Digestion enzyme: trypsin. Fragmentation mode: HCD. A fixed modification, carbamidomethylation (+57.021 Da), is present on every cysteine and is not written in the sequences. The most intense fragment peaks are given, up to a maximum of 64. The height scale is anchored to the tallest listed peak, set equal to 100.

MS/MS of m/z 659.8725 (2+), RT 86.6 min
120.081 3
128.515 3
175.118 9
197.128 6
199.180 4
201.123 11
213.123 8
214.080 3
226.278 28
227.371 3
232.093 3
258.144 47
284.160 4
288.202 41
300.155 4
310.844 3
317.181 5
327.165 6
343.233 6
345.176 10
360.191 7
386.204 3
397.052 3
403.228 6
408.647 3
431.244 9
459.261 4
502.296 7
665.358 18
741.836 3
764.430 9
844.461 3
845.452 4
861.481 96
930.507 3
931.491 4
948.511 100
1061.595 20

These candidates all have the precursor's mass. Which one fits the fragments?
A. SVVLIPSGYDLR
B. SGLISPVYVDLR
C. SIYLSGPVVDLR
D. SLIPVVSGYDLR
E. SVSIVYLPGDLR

Candidate B: SGLISPVYVDLR. Counting the matched b and y ions gives 3 for A, 11 for B, 5 for C, 4 for D and 3 for E.

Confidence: near certain
Annotation:
- 175.118: y1
- 288.202: y2
- 403.228: y3
- 502.296: y4
- 665.358: y5
- 764.430: y6
- 861.481: y7
- 431.244: y7++
- 948.511: y8
- 1061.595: y9
- 258.144: b3
- 386.204: y3-NH3
- 844.461: y7-NH3
- 930.507: y8-H2O
- 931.491: y8-NH3
- 197.128: internal PV
- 201.123: internal IS
- 284.160: internal SPV
- 360.191: internal PVY
- 459.261: internal PVYV